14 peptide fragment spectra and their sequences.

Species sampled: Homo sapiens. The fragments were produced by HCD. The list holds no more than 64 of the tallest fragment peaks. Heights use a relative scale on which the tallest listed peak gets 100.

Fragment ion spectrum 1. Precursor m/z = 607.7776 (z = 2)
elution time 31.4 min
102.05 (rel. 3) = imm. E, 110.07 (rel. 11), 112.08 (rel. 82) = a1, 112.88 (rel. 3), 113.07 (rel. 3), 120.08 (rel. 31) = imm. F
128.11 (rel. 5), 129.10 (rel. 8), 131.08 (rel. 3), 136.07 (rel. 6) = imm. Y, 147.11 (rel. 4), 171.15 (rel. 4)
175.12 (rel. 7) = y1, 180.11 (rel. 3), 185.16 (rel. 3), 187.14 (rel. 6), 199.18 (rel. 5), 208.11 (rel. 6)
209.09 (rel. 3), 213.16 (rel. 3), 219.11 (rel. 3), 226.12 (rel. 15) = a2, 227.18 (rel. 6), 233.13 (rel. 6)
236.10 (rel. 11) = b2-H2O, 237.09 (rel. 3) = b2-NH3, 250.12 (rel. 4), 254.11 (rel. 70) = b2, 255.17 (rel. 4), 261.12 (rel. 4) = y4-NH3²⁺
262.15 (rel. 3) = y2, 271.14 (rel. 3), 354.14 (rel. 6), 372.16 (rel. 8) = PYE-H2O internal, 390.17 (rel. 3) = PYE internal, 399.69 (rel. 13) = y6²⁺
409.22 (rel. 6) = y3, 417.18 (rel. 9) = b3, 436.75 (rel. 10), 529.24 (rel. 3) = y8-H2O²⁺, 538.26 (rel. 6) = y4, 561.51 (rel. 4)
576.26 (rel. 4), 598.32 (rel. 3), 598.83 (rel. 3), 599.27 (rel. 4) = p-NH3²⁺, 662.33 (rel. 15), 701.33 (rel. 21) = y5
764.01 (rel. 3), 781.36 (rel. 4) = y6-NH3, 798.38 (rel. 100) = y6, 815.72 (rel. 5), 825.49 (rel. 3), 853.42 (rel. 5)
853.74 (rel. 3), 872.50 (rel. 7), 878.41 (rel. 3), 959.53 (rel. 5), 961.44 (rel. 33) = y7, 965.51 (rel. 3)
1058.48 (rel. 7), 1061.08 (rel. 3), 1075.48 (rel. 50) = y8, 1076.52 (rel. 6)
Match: [Acetyl]-PNYPYEFSR
Estimated probability: 0.99
Measured neutral mass: 1213.541 Da; Order taken from the database: none

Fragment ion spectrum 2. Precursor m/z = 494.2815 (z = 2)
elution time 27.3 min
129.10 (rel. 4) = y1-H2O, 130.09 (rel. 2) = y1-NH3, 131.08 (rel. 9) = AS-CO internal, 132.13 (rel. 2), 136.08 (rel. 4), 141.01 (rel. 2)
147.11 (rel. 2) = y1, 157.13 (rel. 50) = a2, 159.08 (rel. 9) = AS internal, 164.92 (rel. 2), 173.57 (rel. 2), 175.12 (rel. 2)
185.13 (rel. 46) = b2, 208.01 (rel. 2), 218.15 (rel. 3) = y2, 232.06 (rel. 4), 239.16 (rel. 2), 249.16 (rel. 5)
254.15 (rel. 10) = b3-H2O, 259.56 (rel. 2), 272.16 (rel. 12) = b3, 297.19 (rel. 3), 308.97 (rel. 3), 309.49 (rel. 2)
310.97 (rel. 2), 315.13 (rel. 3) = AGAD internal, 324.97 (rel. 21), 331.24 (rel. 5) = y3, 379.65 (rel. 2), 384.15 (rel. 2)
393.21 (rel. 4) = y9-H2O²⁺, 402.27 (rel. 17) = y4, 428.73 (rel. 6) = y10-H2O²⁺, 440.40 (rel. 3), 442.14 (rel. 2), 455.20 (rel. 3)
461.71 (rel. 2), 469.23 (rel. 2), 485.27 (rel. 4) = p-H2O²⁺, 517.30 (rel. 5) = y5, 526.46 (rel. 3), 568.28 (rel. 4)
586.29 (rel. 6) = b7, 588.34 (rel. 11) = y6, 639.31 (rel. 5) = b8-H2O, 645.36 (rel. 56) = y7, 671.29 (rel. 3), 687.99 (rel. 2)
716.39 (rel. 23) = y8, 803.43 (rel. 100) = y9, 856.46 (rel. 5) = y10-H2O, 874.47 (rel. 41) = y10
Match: IASAGADALAK
Estimated probability: 0.99
Measured neutral mass: 986.548 Da; Order taken from the database: none

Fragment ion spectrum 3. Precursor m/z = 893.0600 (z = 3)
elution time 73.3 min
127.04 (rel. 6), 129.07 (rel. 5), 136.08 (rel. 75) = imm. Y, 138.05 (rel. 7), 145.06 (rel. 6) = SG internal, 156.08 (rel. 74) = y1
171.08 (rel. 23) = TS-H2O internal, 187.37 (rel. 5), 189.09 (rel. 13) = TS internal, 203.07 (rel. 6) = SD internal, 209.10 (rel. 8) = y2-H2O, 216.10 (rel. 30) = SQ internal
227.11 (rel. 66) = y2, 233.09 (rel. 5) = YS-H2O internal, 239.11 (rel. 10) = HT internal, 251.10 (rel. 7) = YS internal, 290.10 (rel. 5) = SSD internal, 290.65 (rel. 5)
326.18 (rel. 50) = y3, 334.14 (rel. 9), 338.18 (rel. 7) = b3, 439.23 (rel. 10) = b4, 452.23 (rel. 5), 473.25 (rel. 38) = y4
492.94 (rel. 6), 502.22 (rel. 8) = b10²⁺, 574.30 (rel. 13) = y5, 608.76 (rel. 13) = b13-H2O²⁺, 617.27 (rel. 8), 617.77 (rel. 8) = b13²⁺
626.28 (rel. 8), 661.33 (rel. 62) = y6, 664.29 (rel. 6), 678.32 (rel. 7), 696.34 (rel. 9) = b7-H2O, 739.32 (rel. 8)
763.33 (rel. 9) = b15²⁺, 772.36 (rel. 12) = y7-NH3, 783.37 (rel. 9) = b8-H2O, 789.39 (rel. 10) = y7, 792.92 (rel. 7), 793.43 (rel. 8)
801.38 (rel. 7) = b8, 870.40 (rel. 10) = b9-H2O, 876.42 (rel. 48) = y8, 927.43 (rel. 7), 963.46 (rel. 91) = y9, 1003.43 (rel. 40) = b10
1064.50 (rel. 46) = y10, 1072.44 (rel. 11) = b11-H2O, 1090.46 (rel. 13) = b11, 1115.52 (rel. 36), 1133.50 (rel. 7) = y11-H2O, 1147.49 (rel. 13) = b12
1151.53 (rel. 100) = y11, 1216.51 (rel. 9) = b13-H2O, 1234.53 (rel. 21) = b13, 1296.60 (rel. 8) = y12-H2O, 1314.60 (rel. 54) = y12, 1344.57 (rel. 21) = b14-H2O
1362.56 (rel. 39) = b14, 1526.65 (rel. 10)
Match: LSHTSSTSSDSGSQYSTSSQSTFVAH picked at isotope +1
Estimated probability: 0.90
Measured neutral mass: 2676.158 Da (M+1 peak); Order taken from the database: L1-H3, S5-S8, S9-D10

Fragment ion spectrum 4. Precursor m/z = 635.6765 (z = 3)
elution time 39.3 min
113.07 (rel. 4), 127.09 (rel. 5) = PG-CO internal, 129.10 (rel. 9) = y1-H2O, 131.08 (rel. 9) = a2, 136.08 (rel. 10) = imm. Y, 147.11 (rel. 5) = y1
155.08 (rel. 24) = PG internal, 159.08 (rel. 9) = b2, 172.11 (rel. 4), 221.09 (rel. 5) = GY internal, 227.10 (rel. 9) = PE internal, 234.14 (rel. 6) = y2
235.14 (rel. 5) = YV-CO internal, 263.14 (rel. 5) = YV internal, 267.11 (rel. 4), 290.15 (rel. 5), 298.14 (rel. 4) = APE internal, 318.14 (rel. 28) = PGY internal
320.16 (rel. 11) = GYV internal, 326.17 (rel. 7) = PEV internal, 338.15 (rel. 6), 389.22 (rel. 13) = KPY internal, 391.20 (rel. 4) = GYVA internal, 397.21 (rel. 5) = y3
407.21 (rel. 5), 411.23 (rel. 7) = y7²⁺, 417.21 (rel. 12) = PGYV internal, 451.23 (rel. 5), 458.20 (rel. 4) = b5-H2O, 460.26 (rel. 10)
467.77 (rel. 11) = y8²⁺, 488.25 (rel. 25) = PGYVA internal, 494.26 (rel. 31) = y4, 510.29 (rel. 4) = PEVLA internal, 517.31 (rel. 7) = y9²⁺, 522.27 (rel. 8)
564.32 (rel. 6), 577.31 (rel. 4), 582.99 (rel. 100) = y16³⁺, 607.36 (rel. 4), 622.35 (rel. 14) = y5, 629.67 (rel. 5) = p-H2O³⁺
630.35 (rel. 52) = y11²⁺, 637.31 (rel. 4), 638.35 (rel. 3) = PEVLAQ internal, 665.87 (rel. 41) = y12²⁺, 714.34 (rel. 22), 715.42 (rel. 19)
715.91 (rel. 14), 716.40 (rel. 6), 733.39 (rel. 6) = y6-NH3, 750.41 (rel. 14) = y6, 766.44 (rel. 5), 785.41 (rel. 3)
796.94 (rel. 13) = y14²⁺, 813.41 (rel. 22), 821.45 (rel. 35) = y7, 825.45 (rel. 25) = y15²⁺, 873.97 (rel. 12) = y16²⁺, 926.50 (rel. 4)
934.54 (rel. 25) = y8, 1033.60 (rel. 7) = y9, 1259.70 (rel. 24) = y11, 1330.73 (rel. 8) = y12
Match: GTPGYVAPEVLAQKPYSK
Estimated probability: 0.99
Measured neutral mass: 1904.008 Da; Order taken from the database: G1-T2, Y5-V6, P8-E9

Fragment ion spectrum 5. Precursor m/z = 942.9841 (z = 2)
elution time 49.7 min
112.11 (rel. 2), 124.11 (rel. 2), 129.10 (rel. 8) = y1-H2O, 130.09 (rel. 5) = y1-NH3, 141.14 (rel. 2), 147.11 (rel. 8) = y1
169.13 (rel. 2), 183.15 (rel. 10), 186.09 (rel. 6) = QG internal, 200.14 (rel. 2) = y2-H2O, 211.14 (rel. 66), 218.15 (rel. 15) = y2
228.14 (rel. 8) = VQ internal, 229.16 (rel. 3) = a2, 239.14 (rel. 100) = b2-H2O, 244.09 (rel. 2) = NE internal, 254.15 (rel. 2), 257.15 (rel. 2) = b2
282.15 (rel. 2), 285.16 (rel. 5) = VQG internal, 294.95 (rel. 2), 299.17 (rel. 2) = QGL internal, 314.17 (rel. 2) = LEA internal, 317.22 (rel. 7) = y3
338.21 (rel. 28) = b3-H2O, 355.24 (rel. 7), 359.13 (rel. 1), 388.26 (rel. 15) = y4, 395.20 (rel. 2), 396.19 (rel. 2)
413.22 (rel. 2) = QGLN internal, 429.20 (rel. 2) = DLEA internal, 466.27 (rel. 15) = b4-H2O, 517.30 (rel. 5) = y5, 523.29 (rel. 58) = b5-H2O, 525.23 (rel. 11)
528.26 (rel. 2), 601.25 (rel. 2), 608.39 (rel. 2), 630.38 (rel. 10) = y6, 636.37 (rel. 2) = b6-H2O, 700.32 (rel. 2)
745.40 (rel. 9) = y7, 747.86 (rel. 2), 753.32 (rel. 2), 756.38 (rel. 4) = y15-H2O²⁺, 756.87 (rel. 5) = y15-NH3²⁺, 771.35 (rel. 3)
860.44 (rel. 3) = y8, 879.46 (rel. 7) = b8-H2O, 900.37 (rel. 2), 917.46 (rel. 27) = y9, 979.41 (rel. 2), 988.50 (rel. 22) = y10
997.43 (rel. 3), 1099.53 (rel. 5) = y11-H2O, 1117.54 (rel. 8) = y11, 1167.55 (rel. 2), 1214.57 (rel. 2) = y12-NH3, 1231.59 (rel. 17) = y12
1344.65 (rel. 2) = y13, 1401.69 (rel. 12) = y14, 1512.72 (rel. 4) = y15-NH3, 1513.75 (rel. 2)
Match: [Acetyl]-TLVQGLNEAGDDLEAVAK
Estimated probability: 0.99
Measured neutral mass: 1883.954 Da; Order taken from the database: T1-L2, V3-Q4

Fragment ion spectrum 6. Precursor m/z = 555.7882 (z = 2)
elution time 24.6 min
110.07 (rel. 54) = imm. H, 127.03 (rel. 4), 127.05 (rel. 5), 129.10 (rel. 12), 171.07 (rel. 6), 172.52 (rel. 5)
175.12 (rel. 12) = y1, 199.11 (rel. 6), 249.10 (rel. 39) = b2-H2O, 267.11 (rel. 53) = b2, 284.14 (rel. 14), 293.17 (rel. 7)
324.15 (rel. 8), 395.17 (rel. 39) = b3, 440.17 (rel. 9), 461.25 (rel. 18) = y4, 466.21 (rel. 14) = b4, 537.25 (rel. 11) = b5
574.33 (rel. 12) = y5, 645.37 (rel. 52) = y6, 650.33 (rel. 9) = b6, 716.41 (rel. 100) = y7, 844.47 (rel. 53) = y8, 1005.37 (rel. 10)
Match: [Acetyl]-SHQAAIASQR
Estimated probability: 0.99
Measured neutral mass: 1109.562 Da; Order taken from the database: S1-H2, A7-Q9

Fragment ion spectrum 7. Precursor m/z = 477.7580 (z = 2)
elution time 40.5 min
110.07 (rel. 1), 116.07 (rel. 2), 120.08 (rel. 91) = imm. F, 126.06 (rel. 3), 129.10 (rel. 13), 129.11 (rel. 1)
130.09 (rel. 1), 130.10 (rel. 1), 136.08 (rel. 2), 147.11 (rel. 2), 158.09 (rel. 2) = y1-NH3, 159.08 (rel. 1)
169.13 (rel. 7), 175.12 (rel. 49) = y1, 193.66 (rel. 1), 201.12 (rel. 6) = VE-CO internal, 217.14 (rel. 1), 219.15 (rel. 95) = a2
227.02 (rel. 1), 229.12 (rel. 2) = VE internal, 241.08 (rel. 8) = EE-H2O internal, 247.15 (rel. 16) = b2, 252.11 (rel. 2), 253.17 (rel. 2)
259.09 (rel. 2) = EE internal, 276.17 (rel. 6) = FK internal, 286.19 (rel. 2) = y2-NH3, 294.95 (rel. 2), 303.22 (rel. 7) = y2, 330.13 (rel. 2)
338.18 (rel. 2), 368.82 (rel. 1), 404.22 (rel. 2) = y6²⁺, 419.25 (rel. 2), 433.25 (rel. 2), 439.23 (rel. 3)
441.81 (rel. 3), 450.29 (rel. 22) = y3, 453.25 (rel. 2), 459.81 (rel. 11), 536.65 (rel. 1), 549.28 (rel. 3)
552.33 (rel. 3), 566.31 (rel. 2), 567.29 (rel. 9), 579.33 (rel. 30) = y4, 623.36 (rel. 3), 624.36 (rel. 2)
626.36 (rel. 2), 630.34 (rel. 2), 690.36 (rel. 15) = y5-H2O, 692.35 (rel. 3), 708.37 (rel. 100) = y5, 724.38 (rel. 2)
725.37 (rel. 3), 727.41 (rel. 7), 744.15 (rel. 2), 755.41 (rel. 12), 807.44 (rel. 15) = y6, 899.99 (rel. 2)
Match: FVEEFKR
Estimated probability: 0.99
Measured neutral mass: 953.501 Da; Order taken from the database: none

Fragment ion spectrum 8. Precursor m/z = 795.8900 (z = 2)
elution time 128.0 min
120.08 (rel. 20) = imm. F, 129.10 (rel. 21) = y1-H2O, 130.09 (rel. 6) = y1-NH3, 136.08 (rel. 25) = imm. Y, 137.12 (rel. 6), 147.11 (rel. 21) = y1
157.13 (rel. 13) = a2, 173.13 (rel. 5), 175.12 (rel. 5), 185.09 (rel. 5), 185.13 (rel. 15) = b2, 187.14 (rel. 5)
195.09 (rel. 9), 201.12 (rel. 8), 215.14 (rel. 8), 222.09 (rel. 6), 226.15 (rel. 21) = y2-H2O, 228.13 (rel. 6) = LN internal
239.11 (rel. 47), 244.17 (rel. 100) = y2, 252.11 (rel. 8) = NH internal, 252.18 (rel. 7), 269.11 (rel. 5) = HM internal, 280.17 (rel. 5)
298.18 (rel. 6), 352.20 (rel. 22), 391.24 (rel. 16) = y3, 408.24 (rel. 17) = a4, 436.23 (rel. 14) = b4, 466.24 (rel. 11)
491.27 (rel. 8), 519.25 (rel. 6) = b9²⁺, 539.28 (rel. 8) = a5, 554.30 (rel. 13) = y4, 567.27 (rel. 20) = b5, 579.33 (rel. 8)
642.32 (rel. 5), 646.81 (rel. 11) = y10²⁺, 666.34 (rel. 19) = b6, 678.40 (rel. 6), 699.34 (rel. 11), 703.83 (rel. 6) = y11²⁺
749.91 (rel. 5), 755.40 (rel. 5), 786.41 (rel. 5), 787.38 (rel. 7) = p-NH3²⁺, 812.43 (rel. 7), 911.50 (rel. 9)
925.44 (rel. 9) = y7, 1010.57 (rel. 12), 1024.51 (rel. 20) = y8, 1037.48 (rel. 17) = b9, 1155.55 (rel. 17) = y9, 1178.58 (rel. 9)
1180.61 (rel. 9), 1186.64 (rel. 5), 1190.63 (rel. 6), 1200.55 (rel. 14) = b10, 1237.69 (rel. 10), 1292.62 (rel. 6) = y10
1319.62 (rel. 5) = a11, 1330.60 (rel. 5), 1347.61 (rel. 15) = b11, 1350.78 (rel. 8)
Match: ALNHMVQQDYFPK
Estimated probability: 0.99
Measured neutral mass: 1589.765 Da; Order taken from the database: A1-L2, Q7-D9

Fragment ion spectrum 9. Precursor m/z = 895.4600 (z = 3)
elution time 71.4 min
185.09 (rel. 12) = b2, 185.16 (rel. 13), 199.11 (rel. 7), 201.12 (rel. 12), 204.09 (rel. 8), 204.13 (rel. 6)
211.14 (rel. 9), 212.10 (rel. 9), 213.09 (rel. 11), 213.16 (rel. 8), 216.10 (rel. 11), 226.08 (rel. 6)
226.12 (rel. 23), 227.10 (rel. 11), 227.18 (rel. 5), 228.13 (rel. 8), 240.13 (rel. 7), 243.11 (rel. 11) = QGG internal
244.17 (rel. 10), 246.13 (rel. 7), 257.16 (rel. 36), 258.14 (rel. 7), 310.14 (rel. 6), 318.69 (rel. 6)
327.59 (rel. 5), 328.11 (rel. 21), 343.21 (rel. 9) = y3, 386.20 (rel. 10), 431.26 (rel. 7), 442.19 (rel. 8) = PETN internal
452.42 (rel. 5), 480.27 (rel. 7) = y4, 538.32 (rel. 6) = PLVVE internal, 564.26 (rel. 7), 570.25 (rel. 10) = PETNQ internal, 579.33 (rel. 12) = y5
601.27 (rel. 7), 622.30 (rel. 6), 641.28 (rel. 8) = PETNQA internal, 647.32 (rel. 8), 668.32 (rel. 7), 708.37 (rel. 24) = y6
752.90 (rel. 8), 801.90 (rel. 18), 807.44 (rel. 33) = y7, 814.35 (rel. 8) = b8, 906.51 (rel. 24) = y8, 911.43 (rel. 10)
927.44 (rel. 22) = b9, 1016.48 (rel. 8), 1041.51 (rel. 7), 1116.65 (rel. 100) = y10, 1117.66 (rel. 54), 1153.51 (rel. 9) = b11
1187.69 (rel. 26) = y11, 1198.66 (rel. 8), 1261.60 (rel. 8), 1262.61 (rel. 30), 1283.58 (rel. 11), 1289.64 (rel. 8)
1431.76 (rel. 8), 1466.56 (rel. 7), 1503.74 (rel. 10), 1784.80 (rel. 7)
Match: PSVQGGQC[Carbamidomethyl]LPETNQAPLVVEVHPAR picked at isotope +1
Estimated probability: 0.85
Alternative assignments: none of these (prob. 0.15)
Measured neutral mass: 2683.358 Da (M+1 peak); Order taken from the database: P1-S2, V3-C8, P10-E11, T12-Q14, P16-L17, P23-R25

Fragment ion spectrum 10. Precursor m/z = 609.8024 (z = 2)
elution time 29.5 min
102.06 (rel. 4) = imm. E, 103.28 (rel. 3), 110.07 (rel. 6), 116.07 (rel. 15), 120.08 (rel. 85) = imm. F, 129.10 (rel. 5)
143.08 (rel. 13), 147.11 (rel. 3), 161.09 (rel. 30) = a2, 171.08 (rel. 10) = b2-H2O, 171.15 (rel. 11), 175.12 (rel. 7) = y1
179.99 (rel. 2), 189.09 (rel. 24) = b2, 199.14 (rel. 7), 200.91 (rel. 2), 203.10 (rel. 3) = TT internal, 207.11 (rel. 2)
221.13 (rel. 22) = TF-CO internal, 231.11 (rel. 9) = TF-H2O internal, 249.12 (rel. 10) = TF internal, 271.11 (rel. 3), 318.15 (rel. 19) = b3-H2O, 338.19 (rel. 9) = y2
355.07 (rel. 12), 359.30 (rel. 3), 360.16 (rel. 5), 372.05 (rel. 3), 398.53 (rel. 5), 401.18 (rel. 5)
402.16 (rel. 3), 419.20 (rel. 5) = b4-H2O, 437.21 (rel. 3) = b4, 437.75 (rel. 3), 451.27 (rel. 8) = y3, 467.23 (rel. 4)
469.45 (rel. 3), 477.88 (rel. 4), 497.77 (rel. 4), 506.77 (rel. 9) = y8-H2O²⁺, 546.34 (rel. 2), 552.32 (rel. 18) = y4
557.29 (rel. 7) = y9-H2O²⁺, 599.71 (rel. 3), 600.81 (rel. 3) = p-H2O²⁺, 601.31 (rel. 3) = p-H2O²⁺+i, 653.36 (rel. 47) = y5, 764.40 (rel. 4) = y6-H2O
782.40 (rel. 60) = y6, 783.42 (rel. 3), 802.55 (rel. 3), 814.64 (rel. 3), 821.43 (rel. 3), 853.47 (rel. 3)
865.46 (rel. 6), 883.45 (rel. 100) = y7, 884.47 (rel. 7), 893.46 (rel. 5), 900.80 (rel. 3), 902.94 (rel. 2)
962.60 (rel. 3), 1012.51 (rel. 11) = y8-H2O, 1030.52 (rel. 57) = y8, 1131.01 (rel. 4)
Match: STFTETTLYR
Estimated probability: 0.99
Measured neutral mass: 1217.590 Da; Order taken from the database: S1-T2

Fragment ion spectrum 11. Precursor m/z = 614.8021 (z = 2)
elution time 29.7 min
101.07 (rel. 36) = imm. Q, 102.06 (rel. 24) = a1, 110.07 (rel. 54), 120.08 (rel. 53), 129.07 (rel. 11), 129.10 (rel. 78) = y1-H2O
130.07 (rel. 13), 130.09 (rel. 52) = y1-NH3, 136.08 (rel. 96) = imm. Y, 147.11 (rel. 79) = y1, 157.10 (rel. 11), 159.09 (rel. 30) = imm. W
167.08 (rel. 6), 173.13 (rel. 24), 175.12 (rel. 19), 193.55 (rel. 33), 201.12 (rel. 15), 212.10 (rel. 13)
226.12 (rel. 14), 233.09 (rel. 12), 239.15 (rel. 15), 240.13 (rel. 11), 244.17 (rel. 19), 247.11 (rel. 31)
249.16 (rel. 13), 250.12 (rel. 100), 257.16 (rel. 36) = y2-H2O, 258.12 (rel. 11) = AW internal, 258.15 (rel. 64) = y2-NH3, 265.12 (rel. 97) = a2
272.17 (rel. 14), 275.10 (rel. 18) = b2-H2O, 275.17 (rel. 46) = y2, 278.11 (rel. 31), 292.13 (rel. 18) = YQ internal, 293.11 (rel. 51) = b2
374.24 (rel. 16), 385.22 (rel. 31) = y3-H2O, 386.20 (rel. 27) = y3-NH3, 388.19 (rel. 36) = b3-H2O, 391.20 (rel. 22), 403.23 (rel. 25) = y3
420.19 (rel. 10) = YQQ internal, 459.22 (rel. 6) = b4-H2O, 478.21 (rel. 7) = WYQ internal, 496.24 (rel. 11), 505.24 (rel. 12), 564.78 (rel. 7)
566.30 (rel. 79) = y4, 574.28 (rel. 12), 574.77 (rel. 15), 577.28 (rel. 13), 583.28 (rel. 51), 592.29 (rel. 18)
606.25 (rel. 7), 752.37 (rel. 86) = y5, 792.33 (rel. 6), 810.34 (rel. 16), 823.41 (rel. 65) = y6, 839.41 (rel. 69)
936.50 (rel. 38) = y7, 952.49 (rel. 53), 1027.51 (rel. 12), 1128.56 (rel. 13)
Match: [Acetyl]-SYLAWYQQK
Estimated probability: 0.99
Measured neutral mass: 1227.590 Da; Order taken from the database: S1-Y2

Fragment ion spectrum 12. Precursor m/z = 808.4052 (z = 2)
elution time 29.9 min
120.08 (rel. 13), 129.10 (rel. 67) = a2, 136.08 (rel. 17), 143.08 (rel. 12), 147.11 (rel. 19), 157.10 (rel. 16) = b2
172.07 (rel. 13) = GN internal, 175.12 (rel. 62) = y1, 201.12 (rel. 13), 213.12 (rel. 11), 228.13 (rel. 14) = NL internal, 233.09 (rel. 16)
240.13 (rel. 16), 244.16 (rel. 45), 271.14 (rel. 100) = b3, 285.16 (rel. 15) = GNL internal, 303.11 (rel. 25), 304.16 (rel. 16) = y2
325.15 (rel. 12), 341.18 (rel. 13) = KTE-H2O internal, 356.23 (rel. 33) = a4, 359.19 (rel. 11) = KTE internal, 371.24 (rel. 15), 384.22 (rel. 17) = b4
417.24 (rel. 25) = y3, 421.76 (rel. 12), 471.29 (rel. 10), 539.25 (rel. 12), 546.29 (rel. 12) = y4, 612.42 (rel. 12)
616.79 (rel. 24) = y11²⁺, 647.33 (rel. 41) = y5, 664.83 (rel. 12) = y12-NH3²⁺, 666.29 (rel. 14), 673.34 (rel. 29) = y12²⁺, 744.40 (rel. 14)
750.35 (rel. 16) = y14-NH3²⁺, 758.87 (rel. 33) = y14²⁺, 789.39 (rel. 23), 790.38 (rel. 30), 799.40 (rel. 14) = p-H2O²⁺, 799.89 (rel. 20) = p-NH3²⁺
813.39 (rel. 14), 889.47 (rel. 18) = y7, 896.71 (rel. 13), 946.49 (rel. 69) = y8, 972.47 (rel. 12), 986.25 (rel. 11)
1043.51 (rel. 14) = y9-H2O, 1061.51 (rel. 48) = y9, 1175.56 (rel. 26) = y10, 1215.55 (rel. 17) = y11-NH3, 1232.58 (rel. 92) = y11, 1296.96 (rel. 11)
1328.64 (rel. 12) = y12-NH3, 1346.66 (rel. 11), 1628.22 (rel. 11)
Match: VGNLGNN[Deamidated]GNKTELER
Estimated probability: 0.98
Measured neutral mass: 1614.796 Da; Order taken from the database: N9-K10

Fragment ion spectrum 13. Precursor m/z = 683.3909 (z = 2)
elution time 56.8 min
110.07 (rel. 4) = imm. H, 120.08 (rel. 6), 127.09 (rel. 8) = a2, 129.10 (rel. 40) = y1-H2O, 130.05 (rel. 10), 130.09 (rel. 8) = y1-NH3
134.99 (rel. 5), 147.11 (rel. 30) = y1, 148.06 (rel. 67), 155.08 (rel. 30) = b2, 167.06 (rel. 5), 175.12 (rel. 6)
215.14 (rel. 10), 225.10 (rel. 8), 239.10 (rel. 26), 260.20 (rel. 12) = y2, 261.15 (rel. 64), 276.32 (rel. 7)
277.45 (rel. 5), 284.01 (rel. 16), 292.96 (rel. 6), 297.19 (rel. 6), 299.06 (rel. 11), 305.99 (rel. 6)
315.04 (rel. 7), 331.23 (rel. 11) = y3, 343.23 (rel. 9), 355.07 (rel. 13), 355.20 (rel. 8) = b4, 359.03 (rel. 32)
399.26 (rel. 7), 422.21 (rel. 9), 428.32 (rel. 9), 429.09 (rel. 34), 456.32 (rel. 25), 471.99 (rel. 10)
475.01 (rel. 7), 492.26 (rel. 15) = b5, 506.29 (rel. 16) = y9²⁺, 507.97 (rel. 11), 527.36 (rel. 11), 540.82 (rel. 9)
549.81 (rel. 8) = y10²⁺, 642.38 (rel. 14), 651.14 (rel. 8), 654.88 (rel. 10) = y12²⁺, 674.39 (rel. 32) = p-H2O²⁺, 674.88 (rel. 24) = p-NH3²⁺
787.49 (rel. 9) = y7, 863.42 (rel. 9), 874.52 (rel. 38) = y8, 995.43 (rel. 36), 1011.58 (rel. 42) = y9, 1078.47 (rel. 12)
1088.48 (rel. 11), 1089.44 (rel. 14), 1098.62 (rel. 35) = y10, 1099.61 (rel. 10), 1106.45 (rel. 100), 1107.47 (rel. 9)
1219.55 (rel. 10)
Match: GPLSHSILTEAIK
Estimated probability: 0.99
Measured neutral mass: 1364.767 Da; Order taken from the database: I7-E10

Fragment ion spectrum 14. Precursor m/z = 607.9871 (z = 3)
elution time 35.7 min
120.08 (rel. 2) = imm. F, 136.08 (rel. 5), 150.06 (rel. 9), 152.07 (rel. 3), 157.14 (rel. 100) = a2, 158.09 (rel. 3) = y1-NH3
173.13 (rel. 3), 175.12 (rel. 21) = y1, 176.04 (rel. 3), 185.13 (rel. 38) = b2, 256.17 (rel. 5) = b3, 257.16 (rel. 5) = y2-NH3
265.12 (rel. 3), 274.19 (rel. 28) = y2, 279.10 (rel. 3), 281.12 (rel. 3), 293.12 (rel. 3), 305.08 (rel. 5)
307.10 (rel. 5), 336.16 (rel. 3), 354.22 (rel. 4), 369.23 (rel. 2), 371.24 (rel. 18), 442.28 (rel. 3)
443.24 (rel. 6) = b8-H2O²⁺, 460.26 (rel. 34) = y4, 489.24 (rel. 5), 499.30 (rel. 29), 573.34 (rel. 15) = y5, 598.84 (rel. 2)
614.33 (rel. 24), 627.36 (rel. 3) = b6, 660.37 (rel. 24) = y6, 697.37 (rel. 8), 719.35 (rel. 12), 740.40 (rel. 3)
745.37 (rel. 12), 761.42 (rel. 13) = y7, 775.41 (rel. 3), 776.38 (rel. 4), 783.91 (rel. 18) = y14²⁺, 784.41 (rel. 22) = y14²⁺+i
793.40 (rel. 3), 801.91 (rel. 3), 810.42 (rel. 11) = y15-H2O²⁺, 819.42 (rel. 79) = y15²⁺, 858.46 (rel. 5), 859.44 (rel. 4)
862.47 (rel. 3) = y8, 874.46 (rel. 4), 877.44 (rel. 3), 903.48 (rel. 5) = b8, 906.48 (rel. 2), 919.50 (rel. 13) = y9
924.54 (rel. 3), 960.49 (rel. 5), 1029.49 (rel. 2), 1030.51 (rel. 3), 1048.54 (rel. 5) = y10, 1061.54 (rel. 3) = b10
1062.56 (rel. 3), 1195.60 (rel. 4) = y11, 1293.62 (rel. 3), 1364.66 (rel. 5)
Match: AIASQRFEGTTSLGEVR
Estimated probability: 0.90
Measured neutral mass: 1820.939 Da; Order taken from the database: A1-I2, S4-R6, G14-E15